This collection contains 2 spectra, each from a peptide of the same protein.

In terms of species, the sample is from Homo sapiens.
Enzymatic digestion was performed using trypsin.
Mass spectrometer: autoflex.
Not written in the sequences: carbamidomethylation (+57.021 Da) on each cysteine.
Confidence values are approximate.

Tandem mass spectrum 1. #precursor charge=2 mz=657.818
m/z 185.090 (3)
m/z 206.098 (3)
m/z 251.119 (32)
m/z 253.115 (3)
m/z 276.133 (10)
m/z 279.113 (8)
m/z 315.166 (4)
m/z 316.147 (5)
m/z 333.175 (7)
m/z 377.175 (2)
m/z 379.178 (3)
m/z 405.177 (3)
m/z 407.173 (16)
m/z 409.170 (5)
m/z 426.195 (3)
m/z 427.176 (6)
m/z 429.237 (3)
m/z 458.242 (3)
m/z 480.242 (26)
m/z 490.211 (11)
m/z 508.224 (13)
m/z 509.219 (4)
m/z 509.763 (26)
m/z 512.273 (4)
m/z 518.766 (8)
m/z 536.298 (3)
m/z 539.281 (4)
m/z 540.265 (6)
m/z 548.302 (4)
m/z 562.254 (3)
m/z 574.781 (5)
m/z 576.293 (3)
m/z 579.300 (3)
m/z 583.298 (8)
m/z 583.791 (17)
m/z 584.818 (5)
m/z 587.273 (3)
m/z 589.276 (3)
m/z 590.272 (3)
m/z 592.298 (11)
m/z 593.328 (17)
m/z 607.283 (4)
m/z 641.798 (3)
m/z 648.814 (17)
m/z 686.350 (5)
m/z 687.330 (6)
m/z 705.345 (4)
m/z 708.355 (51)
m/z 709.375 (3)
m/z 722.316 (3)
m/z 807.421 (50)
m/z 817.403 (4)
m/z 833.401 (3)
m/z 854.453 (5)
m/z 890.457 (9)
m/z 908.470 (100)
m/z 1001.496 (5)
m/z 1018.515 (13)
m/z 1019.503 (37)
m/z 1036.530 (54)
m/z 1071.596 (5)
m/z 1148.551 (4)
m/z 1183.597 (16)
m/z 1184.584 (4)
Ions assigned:
mz,ion
333.175,y3
480.242,y4
593.328,y5
708.355,y6
807.421,y7
908.470,y8
1036.530,y9
518.766,y9^2+
1183.597,y10
592.298,y10^2+
279.113,b2
407.173,b3
508.224,b4
607.283,b5
722.316,b6
315.166,y3-H2O
316.147,y3-NH3
576.293,y5-NH3
890.457,y8-H2O
1018.515,y9-H2O
1019.503,y9-NH3
509.763,y9-H2O^2+
583.298,y10-H2O^2+
583.791,y10-NH3^2+
490.211,b4-H2O
589.276,b5-H2O
251.119,a2
379.178,a3
648.814,precursor-H2O^2+
276.133,FQ internal
Candidates, best first:
1) MFQTVDLFEGK (0.99)

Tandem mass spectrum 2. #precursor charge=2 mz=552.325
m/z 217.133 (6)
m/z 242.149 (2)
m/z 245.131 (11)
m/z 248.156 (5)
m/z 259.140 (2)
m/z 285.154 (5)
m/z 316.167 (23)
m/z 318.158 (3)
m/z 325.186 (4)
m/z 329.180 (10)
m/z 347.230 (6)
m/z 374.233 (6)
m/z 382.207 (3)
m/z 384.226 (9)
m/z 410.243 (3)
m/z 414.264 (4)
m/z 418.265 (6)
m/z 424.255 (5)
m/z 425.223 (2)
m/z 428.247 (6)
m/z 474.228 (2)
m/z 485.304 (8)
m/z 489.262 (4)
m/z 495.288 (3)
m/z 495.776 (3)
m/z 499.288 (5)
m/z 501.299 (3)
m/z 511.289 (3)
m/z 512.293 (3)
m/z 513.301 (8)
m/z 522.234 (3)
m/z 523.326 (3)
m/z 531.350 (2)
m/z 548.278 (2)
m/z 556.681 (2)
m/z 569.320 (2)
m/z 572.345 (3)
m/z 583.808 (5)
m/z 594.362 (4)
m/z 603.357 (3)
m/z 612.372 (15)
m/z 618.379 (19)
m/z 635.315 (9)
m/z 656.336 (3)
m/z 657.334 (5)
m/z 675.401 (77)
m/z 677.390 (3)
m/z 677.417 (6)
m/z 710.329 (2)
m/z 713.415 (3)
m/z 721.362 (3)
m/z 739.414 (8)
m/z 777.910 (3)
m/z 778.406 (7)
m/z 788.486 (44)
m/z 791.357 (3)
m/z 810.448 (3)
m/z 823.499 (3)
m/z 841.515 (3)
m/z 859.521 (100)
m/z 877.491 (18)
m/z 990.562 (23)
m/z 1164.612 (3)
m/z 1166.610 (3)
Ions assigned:
mz,ion
347.230,y3
418.265,y4
531.350,y5
618.379,y6
675.401,y7
788.486,y8
859.521,y9
990.562,y10
245.131,b2
316.167,b3
841.515,y9-H2O
739.414,b8-H2O
242.149,ALG internal
329.180,ALGS internal
Candidates, best first:
1) LMALGSLAVTK (0.99)

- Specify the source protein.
  Transgelin (TAGLN, Q01995).

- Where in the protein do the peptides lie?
  MFQTVDLFEGK (111-121), LMALGSLAVTK (130-140).

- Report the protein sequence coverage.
  22 of 201 residues (11%).